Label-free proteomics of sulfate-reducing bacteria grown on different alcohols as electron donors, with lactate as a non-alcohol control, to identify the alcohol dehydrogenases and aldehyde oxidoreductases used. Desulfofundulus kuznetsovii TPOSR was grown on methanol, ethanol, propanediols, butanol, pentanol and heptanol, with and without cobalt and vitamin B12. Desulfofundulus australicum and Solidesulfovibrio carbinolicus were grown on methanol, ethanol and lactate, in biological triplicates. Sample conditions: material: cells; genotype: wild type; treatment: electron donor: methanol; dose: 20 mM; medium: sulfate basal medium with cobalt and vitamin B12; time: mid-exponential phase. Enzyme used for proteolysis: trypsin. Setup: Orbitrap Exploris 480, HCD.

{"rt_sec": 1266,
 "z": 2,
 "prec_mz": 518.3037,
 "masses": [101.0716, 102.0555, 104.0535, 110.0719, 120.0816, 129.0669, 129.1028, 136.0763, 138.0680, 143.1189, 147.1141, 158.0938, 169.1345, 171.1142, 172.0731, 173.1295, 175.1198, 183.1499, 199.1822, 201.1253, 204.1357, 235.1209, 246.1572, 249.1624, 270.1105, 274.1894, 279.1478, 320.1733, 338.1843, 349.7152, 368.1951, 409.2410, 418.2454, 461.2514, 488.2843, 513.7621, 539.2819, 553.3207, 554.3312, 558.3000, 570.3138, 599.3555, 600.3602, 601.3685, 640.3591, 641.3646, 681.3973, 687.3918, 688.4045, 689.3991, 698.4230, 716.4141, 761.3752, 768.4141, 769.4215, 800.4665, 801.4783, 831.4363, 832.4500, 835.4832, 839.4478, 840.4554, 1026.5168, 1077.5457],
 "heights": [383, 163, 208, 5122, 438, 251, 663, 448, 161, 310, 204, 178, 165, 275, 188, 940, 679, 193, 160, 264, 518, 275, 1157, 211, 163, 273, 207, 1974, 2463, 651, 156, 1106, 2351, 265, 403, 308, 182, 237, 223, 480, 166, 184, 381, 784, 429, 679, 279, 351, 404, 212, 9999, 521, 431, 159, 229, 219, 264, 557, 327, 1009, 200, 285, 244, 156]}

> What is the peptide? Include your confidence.
1. SIHPLLEAR, 99%

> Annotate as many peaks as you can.
175.1198 y1 | 246.1572 y2 | 488.2843 y4 | 601.3685 y5 | 698.4230 y6 | 349.7152 y6²⁺ | 835.4832 y7 | 418.2454 y7²⁺ | 201.1253 b2 | 338.1843 b3 | 158.0938 y1-NH3 | 681.3973 y6-NH3 | 409.2410 y7-H2O²⁺ | 320.1733 b3-H2O | 173.1295 a2 | 235.1209 internal-HP | 102.0555 imm E | 110.0719 imm H